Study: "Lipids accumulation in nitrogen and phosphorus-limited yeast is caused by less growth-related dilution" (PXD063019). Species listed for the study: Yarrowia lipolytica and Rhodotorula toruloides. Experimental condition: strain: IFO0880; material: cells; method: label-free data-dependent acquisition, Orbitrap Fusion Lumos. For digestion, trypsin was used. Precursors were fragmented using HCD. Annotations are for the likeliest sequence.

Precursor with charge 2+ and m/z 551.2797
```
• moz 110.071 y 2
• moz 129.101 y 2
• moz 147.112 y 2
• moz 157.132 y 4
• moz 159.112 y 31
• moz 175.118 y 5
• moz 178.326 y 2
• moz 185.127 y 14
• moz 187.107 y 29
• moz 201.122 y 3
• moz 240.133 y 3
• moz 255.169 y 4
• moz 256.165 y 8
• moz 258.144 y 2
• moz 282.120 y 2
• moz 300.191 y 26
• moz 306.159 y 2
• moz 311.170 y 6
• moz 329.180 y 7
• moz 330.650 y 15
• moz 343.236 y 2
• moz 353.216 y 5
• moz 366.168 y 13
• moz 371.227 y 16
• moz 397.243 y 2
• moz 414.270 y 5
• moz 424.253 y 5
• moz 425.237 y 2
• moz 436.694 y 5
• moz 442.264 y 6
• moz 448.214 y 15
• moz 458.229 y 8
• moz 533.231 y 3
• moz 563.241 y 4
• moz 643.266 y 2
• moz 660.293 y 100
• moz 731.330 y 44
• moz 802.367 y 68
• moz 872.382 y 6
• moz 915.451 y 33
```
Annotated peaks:
y1 +R	175.118
y4 +GTD	448.214
y5 +D	563.241
y6 +P	660.293
y6 2+	330.650
y7 +A	731.330
y7 2+	366.168
y8 +A	802.367
y9 +I	915.451
y9 2+	458.229
b2 +SV	187.107
b3 +I	300.191
b4 +A	371.227
b5 +A	442.264
y6-NH3	643.266
b4-H2O	353.216
b5-H2O	424.253
a2	159.112
a4	343.236
a5	414.270
int IA-CO	157.132
int IA	185.127
int AAP	240.133
int IAA	256.165
Peptide candidates:
- SVIAAPDGTDR, probability 99%
Molecular formula: C45H76N14O18; Monoisotopic mass: 1100.5462 Da; Error: -1.2 ppm; Matched intensity: 90%; Observed mass: 1100.545 Da; Residues the ladder does not order: S1-V2, G8-D10